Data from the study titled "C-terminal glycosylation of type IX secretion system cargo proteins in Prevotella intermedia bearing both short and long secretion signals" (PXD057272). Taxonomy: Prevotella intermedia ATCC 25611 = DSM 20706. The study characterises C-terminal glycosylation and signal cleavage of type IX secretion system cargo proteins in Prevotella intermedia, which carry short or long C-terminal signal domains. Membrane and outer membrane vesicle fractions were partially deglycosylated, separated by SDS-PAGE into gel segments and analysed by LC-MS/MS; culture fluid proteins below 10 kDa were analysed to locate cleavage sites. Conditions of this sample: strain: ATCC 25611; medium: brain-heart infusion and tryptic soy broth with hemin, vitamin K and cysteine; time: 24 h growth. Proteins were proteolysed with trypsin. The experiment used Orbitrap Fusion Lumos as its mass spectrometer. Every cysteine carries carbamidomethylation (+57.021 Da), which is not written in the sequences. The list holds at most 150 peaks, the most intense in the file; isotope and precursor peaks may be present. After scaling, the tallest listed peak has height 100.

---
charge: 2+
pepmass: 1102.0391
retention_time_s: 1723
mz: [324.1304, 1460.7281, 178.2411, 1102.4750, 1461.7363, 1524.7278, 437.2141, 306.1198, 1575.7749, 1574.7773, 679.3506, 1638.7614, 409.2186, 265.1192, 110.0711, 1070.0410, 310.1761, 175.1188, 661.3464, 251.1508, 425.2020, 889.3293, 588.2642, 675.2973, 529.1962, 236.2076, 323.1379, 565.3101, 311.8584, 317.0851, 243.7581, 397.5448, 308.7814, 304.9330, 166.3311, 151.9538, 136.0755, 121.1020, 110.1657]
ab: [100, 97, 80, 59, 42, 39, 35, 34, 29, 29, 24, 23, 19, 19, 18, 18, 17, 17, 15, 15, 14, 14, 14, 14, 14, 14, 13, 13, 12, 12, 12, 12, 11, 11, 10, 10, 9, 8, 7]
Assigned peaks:
ion	m/z
y1	175.12
y12	1524.73
y13	1638.76
b3	324.13
b4	437.21
b5	565.31
b6	679.35
y12-64	1460.73
y13-64	1574.78
b3-18	306.12
b6-18	661.35
a4	409.22
precursor-64^2+	1070.04
immonium H	110.07
immonium Y	136.08
y12-64 isotope	1461.74
y13-64 isotope	1575.77
Top candidate: GEHLKNPSITNIM(ox)NYYHR
Probability correct: 90%
Theoretical neutral mass: 2202.0640 Da
Cleavages seen: 5 of 17
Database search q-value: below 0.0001
Residues the ladder does not order: G1-H3, P7-H17